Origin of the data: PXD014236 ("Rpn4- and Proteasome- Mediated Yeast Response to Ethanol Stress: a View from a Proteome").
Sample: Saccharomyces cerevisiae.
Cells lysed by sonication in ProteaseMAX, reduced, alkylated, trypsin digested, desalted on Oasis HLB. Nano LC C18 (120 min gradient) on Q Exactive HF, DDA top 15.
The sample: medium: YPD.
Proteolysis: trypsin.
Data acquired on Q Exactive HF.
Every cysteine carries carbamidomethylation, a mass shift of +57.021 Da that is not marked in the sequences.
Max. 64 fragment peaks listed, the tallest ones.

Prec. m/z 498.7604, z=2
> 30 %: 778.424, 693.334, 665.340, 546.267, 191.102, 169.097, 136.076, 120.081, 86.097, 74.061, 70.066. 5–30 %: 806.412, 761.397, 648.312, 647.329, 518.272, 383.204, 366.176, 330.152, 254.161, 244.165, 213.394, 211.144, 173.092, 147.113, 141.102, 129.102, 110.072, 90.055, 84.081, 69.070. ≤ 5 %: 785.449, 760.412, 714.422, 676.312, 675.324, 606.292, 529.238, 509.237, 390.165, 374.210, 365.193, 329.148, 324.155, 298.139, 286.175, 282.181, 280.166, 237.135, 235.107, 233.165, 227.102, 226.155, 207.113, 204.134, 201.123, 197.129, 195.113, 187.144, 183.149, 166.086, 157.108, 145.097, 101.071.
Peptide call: RPEYFITA
Confidence: 0.99
Formula: C47H69N11O13; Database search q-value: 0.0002; Protein: Glycerol-1-phosphate phosphohydrolase 1 (GPP1, P41277); Position in protein: 133-140; Organism: Saccharomyces cerevisiae; Measured neutral mass: 995.506 Da; Cleavage: one end was not made by the enzyme; Residues whose order the peaks leave open: R1-P2
Fragment assignments:
| m/z | ion |
|---|---|
| 70.07 | imm. P |
| 74.06 | imm. T |
| 86.10 | imm. L/I |
| 90.06 | y1 |
| 120.08 | imm. F |
| 136.08 | imm. Y |
| 173.09 | y2-H2O |
| 191.10 | y2 |
| 227.10 | PE internal |
| 237.14 | b2-NH3 |
| 254.16 | b2 |
| 286.18 | y3-H2O |
| 365.19 | b3-H2O |
| 366.18 | b3-NH3 |
| 383.20 | b3 |
| 390.17 | PEY internal |
| 518.27 | a4 |
| 529.24 | b4-NH3 |
| 546.27 | b4 |
| 665.34 | a5 |
| 675.32 | b5-H2O |
| 676.31 | b5-NH3 |
| 693.33 | b5 |
| 778.42 | a6 |
| 806.41 | b6 |